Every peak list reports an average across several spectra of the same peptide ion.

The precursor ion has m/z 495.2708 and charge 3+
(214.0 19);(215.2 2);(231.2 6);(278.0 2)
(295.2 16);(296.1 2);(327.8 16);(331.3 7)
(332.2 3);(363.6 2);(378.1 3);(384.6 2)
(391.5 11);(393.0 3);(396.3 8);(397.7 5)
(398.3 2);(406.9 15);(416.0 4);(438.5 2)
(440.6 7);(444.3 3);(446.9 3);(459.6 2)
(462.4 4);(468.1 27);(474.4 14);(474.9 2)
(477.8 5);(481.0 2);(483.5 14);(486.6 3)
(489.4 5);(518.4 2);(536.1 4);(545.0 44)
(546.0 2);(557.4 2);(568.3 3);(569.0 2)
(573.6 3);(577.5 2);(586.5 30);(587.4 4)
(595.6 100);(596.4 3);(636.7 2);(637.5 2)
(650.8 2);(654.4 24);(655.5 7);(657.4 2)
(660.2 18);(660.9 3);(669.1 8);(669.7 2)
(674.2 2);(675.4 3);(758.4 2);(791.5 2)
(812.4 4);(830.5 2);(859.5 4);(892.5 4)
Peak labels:
ion	m/z
y3	331.3
y4	444.3
y6	654.4
y6(2+)	327.8
y7	791.5
y8	892.5
y8(2+)	446.9
y10(2+)	545.0
y11(2+)	595.6
y12(2+)	669.1
b2	295.2
b7	830.5
b10(2+)	577.5
y11-18(2+)	586.5
y11-18(3+)	391.5
b7-18(2+)	406.9
b3 or y7(2+)	396.3
y12-18(2+) or b12-18(2+)	660.2
y6+i	655.5
Candidate: FM[+15.9949]TPVTHPLLPSK (firm, 99%)
Formula: C69H110N16O18S
Calculated mass: 1482.7905 Da
Bond coverage: 8 of 12
Taxon: Schizosaccharomyces pombe
Residues whose order the peaks leave open: P4-V5, P8-L9, P11-K13

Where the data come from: Derived from Schizosaccharomyces pombe. The technique used to fragment the peptides was CID. Fragments were measured at unit resolution, so match them within 0.5 m/z.